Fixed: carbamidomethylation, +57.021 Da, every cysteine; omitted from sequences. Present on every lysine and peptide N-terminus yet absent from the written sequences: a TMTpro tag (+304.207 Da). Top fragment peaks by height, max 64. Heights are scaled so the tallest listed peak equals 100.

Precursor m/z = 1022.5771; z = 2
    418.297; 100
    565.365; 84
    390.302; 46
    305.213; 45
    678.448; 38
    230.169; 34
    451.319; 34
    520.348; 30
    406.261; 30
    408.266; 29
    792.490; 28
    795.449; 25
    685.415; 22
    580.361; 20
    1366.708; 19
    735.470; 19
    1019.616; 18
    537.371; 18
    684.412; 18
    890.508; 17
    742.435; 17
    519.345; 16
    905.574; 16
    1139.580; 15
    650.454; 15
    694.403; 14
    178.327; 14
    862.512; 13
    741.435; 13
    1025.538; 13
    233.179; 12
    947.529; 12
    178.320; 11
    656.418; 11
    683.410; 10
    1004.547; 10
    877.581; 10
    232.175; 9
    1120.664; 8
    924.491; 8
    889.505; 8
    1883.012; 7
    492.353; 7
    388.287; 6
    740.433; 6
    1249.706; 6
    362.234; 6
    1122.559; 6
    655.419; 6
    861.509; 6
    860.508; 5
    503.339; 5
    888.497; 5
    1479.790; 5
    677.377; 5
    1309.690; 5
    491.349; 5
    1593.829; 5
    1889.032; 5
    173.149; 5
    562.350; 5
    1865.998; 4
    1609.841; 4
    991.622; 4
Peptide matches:
1. LFIGGLNTETNEK [confident]
Precursor error: -4.9 ppm; Bonds covered: 12 of 12; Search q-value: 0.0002
Ion assignments: tag ion at 305.213; a1 at 390.302; b1 at 418.297; y1 at 451.319; a2 at 537.371; y2-H2O at 562.350; b2 at 565.365; y2 at 580.361; a3 at 650.454; y3-NH3 at 677.377; b3 at 678.448; y3 at 694.403; b4 at 735.470; b5 at 792.490; y4 at 795.449; a6 at 877.581; b6 at 905.574; y5 at 924.491; a7 at 991.622; b7 at 1019.616; y6 at 1025.538; b8 at 1120.664; y7-NH3 at 1122.559; y7 at 1139.580; b9 at 1249.706; y9 at 1309.690; y10 at 1366.708; y11 at 1479.790; b12 at 1593.829; y12-NH3 at 1609.841

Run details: Source organism: Homo sapiens. The peptides come from proteins digested with trypsin. Peptides were fragmented with HCD and the spectra were recorded on Orbitrap Fusion Lumos.